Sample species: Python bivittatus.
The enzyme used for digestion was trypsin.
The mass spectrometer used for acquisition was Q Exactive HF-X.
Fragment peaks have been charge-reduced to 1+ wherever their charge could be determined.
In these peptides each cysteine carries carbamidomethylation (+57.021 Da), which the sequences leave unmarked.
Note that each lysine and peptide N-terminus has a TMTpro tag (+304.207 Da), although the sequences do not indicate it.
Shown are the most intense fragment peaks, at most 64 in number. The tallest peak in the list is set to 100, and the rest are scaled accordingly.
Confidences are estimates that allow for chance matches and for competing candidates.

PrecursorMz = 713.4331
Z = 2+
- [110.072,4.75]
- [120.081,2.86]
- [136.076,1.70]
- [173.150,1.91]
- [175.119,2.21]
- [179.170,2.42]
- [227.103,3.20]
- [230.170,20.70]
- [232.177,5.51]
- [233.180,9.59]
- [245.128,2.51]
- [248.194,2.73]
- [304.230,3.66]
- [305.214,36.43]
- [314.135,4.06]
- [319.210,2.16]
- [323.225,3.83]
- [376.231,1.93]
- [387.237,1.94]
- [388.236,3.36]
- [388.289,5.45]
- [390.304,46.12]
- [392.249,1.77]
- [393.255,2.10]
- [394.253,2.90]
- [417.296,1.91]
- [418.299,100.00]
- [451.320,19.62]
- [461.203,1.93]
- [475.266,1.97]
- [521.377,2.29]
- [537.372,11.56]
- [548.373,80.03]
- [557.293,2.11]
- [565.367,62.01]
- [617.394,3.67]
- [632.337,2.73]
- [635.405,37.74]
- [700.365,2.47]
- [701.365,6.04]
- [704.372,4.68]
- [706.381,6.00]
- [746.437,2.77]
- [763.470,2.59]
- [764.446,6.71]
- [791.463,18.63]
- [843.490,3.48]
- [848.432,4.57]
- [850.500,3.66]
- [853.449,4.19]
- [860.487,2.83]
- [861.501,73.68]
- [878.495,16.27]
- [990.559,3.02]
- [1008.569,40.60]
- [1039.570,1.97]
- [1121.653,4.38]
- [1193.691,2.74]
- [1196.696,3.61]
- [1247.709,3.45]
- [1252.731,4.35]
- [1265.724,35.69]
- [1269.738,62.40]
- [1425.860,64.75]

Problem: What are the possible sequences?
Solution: IFPESPK
ID confidence: very high
Also possible: none

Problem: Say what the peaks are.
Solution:
  120.081 immonium F
  227.103 PE internal
  245.128 FP internal
  305.214 intact tag
  314.135 PES internal
  390.304 a1
  418.299 b1
  451.320 y1
  461.203 FPES internal
  537.372 a2
  548.373 y2
  565.367 b2
  617.394 y3-H2O
  635.405 y3
  746.437 y4-H2O
  763.470 a4
  764.446 y4
  791.463 b4
  843.490 y5-H2O
  850.500 a5
  860.487 b5-H2O
  861.501 y5
  878.495 b5
  990.559 y6-H2O
  1008.569 y6
  1425.860 parent

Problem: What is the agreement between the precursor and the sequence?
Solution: Compared with the calculated m/z (713.4335), the error amounts to -0.6 ppm.

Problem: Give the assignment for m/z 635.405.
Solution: For m/z 635.405, the assignment is y3: the last 3 residues (SPK), charge 1+.